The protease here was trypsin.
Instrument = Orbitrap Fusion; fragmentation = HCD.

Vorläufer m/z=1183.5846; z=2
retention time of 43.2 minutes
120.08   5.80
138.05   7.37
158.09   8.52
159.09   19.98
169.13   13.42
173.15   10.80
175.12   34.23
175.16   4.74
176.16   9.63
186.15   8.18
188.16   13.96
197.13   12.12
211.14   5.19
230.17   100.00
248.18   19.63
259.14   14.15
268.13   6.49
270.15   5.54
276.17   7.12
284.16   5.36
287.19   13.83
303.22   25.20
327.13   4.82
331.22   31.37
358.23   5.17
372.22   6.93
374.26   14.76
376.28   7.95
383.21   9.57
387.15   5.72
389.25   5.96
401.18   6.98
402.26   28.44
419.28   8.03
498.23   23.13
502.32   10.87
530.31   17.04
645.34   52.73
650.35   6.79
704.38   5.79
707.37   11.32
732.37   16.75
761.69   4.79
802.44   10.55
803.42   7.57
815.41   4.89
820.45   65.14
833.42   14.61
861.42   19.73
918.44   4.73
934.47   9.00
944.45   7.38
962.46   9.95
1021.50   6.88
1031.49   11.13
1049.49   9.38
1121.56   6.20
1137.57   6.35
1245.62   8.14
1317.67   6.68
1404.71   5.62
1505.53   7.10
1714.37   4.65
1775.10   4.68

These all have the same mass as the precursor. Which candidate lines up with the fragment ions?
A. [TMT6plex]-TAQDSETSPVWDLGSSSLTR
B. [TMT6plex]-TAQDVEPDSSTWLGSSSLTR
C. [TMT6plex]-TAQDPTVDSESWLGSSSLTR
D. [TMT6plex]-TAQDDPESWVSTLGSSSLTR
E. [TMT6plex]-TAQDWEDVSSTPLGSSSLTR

Answer: A
Tally of matched b and y ions: 18 for A, 11 for B, 11 for C, 11 for D and 11 for E.

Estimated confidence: very high
Annotated peaks:
158.09	y1-NH3+
159.09	imm(W)
169.13	PV-CO internal
175.12	y1+
197.13	PV internal
230.17	tag ion
259.14	y2-NH3+
276.17	y2+
284.16	SPV internal
303.22	a1+
331.22	b1+
372.22	y3-NH3+
374.26	a2+
383.21	PVW internal
389.25	y3+
401.18	VWD internal
402.26	b2+
498.23	PVWD internal
502.32	a3+
530.31	b3+
645.34	b4+
650.35	y6+
704.38	a5+
707.37	y7+
732.37	b5+
802.44	y8-H2O+
803.42	y8-NH3+
820.45	y8+
833.42	a6+
861.42	b6+
934.47	a7+
944.45	b7-H2O+
962.46	b7+
1021.50	a8+
1031.49	b8-H2O+
1049.49	b8+
1121.56	y10+
1245.62	b10+
1317.67	y12+
1404.71	y13+